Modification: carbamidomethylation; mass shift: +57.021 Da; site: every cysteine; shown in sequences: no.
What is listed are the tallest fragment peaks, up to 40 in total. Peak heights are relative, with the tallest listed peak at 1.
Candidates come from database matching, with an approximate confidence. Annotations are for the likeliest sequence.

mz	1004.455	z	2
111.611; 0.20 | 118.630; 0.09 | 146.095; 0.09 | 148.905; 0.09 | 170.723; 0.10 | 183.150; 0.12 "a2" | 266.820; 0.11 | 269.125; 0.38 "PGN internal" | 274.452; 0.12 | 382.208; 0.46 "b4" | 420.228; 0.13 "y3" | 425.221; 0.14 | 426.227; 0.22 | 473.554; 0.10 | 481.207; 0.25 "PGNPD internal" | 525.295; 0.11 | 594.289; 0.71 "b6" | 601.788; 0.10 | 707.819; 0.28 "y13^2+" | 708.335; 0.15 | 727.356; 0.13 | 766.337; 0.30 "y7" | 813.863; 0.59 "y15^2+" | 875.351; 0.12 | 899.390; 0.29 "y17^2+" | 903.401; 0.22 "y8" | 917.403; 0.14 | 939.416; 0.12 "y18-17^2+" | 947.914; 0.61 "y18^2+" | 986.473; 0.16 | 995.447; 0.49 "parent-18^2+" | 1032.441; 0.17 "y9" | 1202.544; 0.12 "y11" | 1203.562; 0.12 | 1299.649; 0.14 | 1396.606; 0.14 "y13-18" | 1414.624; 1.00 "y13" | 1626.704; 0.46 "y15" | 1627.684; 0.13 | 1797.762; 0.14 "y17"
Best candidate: LPGNPDPDAVEHGSSDCLK - 99%
Modifications: only the fixed ones | Formula: C83H130N24O32S | Bonds covered: 9 of 18 | Precursor neutral mass: 2006.895 Da

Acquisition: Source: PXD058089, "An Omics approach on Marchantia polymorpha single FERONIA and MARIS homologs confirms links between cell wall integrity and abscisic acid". The origin of the sample is Marchantia polymorpha. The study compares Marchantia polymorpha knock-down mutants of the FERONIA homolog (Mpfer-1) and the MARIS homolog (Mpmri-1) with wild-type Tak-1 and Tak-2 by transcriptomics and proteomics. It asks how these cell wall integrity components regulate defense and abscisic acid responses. Conditions of this sample: run type: fraction series; material: thallus with rhizoids; pooled conditions: Tak-1, Tak-2, Mpfer-1, Mpmri-1; extract: strong cation exchange fractionation; fraction: SCX fraction 5. Protease used: trypsin. Measured on Q Exactive Plus (HCD).